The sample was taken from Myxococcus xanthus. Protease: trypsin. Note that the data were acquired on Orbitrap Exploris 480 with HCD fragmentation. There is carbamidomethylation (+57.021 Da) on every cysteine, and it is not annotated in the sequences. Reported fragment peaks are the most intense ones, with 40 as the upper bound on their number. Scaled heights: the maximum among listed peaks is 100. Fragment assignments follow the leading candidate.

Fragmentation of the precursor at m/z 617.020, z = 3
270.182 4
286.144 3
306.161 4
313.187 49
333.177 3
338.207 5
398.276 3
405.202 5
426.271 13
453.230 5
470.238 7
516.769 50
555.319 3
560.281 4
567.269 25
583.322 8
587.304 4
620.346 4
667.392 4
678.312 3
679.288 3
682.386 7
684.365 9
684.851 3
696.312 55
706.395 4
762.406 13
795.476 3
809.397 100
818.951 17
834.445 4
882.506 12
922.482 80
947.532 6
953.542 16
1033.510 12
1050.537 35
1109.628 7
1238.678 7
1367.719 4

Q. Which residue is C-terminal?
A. Lysine, symbol K.

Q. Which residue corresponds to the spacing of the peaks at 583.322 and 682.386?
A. Spacing 99.064 -> valine (V), residue mass 99.068.

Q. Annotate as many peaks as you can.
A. 333.18 (y3 +DAK) | 470.24 (y4 +H) | 583.32 (y5 +L) | 682.39 (y6 +V) | 795.48 (y7 +I) | 882.51 (y8 +S) | 953.54 (y9 +A) | 1109.63 (y11 +GV) | 555.32 (y11++) | 1238.68 (y12 +E) | 1367.72 (y13 +E) | 684.37 (y13++) | 762.41 (y15++ +GV) | 818.95 (y16++ +I)

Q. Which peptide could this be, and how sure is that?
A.
1. IVIGVEEGVASIVLHDAK | 0.99
Probable co-eluting peptide: ALQILENFMR/2 at m/z 617.83, with 306.16 (y2) | 313.19 (b3) | 426.27 (b4) | 453.23 (y3) | 567.27 (y4) | 696.31 (y5) | 809.40 (y6) | 922.48 (y7) | 1050.54 (y8)